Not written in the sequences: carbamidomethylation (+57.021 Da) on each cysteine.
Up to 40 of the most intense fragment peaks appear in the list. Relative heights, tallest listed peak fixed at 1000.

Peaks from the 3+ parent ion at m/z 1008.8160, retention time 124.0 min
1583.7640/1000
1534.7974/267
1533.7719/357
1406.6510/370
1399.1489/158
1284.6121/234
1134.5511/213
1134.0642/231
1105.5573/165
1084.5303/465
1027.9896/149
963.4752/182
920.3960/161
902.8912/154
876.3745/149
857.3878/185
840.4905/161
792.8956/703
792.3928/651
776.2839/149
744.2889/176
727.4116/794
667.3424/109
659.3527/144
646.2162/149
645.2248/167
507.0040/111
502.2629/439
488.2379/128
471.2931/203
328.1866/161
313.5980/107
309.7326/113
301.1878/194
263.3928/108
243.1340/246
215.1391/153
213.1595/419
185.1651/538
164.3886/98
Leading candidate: IVDEN(+0.98)GEVLEENVPECEEVLPKPETR
Confidence: 0.85
Elemental formula: C128H206N32O50S
Calculated monoisotopic mass: 3023.4281 Da
Mass error: -0.6 ppm
Protein: Penicillin-binding protein 1A (mrcA, O66874)
Position in protein: 560-585
Taxon: Aquifex aeolicus
Observed mass: 3023.426 Da
Residues the ladder does not order: I1-V2, N5-E7, E11-V13, P14-V19, P21-K22, P23-R26
Fragment assignments:
mz,ion
1583.7640,y13
727.4116,y6
792.8956,y13^2 iso1
792.3928,y13^2
185.1651,a2
1084.5303,y18^2
502.2629,y4
213.1595,b2
1406.6510,y24^2
243.1340,internal LE
1284.6121,y22^2
1134.0642,y19^2
857.3878,b8
963.4752,y16^2
744.2889,internal PECEEV
840.4905,y7
328.1866,b3
215.1391,internal LE-CO
1027.9896,y17^2

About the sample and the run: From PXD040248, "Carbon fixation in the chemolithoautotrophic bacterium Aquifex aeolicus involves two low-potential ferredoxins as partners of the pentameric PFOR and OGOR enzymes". Derived from Aquifex aeolicus. Conditions of this sample: strain: VF5; material: cells; medium: SME mineral medium with thiosulfate under H2/CO2; time: late exponential phase; extract: total protein extract (5% SDS), S-Trap digestion. Protease for the digest: trypsin. The fragmentation method was HCD, and the measurements were made on Q Exactive.